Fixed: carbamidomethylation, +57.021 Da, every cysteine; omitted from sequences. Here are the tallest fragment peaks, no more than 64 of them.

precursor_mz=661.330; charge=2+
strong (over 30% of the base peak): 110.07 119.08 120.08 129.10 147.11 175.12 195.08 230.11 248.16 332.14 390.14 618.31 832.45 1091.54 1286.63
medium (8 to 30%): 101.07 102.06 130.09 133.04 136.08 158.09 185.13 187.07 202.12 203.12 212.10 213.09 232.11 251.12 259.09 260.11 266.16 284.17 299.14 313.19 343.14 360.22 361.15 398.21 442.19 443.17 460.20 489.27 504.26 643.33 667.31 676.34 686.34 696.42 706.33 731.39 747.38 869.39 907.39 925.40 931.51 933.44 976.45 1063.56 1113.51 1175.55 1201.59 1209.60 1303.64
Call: TQCVTLEENVK isolated at M+1
Estimated probability: 90%
Alternatives: EETEHWLLHK - 5%
Another sequence also explains some of the peaks.
PTMs: only the fixed ones; Molecular formula: C54H93N15O21S
Annotated peaks under the best match:
  230.11 b2
  129.10 y1-H2O
  832.45 y7
  1091.54 y9
  147.11 y1
  390.14 b3
  618.31 y5
  931.51 y8
  130.09 y1-NH3
  489.27 y4
  731.39 y6
  1201.59 y10-H2O
  360.22 y3
  133.04 immonium C(cam)
  101.07 immonium Q
  212.10 b2-H2O
  361.15 int. CVT
  213.09 b2-NH3
  343.14 int. CVT-H2O
  102.06 immonium E
  202.12 a2

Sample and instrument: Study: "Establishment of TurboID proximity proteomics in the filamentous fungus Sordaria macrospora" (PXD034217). The sample is from Sordaria macrospora. Experimental condition: material: mycelium; medium: Sordaria Westergaard's medium with 50 nM biotin and 40 mg/L arginine; time: 4 days growth; treatment: biotin boost 10 µM, 30 min; extract: biotin affinity purification (Strep-Tactin). The peptides result from digestion with trypsin. Mass spectrometer used: Q Exactive HF. Fragment peaks have been charge-reduced to 1+ wherever their charge could be determined.